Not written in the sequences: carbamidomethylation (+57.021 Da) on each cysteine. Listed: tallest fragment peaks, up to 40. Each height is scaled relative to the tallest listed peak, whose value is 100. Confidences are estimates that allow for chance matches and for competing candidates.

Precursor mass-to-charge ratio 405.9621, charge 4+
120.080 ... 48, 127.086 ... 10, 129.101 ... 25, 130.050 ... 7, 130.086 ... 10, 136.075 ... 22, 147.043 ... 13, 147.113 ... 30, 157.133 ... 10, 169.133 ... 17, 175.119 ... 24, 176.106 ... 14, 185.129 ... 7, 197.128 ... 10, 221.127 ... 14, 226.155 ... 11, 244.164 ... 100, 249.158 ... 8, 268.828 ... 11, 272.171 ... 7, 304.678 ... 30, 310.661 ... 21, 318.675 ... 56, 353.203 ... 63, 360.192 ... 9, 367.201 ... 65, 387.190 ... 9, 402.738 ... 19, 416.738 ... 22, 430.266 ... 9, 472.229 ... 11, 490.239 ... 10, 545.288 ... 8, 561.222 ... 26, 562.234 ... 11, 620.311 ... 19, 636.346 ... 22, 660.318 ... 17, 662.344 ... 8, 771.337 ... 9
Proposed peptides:
* HKGEALPVEDDSVPK	0.99
Error: +2.3 ppm | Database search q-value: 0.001 | Observed mass: 1619.819 Da | Residues the ladder does not order: H1-L6, S12-V13
Annotated peaks: {"y1-H2O": 129.101, "y1-NH3": 130.086, "y1": 147.113, "internal-AL-CO": 157.133, "internal-PV-CO": 169.133, "internal-AL": 185.129, "internal-PV": 197.128, "y2-H2O": 226.155, "y2": 244.164, "b6^2": 318.675, "b7^2": 367.201, "b8^2": 416.738, "y4": 430.266, "y5": 545.288, "b6": 636.346, "y6": 660.318, "y7-H2O": 771.337}

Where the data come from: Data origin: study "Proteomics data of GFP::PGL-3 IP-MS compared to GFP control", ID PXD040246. Biological source: Caenorhabditis elegans. Experimental condition: material: embryos; treatment: heat stress (26 °C); extract: GFP-Trap immunoprecipitation. Digestion was done with trypsin. MS instrument: Orbitrap Exploris 480 | fragmentation: HCD.